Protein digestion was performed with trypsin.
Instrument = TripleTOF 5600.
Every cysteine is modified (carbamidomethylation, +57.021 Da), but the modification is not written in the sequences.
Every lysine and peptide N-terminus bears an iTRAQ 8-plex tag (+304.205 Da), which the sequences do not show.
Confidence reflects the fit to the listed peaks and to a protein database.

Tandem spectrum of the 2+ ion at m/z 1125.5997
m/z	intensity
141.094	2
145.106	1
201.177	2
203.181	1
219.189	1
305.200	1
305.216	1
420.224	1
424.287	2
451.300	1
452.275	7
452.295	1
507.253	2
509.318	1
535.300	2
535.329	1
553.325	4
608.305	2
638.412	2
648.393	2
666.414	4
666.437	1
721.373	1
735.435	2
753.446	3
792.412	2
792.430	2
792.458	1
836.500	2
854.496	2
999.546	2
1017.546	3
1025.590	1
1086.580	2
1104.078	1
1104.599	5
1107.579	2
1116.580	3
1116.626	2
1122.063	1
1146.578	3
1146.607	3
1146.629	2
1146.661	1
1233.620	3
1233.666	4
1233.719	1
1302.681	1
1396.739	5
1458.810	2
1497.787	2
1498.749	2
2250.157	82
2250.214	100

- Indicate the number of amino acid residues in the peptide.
  Residues: 19.

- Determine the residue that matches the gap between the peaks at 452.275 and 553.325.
  The gap equals 101.050 and corresponds to threonine (T), which has a residue mass of 101.048.

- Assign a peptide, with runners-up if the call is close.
  - FTISTYSPTGVAITSSGTR	99%

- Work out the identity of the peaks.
  420.224  y4
507.253  y5
608.305  y6
721.373  y7
792.430  y8
1146.607  y12
1233.666  y13
452.275  b1
553.325  b2
666.414  b3
753.446  b4
854.496  b5
1017.546  b6
1104.599  b7
1302.681  b9
648.393  b3-H2O
735.435  b4-H2O
999.546  b6-H2O
1086.580  b7-H2O
424.287  a1
638.412  a3
1116.580  precursor-H2O(2+)